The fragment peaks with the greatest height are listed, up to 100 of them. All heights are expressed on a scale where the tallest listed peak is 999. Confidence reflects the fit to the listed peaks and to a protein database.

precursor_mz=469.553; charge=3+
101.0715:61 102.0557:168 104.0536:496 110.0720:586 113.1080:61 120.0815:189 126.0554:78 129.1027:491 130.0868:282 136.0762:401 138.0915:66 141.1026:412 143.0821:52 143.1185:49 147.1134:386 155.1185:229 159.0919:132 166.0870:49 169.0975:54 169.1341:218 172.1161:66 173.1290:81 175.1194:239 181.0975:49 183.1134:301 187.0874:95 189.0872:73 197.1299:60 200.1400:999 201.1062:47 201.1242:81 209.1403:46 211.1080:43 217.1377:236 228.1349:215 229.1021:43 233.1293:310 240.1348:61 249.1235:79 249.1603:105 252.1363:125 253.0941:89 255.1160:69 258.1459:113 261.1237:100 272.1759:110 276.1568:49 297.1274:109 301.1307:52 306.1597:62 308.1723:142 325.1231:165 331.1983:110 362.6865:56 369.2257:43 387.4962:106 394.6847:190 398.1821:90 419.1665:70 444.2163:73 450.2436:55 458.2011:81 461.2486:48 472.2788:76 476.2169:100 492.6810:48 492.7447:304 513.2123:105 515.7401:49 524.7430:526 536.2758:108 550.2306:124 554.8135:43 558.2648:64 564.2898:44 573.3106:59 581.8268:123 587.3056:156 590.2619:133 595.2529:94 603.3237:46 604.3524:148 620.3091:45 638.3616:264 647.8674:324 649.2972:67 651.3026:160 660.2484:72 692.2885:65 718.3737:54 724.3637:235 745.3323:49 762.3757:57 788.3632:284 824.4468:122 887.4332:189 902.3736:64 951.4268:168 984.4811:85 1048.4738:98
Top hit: NLMPYHDM(+15.99)LEK
Confidence in the match: 99%
Theoretical neutral mass: 1405.6370 Da
Intensity explained: 52%
Backbone bonds with an ion: 8 of 10
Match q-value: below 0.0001
Neutral mass: 1405.637 Da
Stretches of unproven order: N1-L2, M8-L9
Identified fragments: 147.11: y1 +K, 276.16: y2 +E, 536.28: y4 +M(+15.99)L, 651.30: y5 +D, 788.36: y6 +H, 394.68: y6²⁺, 951.43: y7 +Y, 476.22: y7²⁺, 1048.47: y8 +P, 524.74: y8²⁺, 590.26: y9²⁺ +M, 228.13: b2 +NL, 129.10: y1-H2O, 130.09: y1-NH3, 258.15: y2-H2O, 472.28: y4-CH4SO, 587.31: y5-CH4SO, 724.36: y6-CH4SO, 362.69: y6-CH4SO²⁺, 887.43: y7-CH4SO, 444.22: y7-CH4SO²⁺, 984.48: y8-CH4SO, 492.74: y8-CH4SO²⁺, 515.74: y8-H2O²⁺, 558.26: y9-CH4SO²⁺, 211.11: b2-NH3, 200.14: a2, 398.18: internal-PYH, 513.21: internal-PYHD, 660.25: internal-PYHDM(+15.99), 102.06: Imm-E, 104.05: Imm-M, 110.07: Imm-H, 136.08: Imm-Y

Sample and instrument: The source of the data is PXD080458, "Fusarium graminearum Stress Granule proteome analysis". The sample analysed here came from Fusarium graminearum. Sample details: extract: stress granule-enriched fraction. Enzyme: trypsin. Instrument: Q Exactive.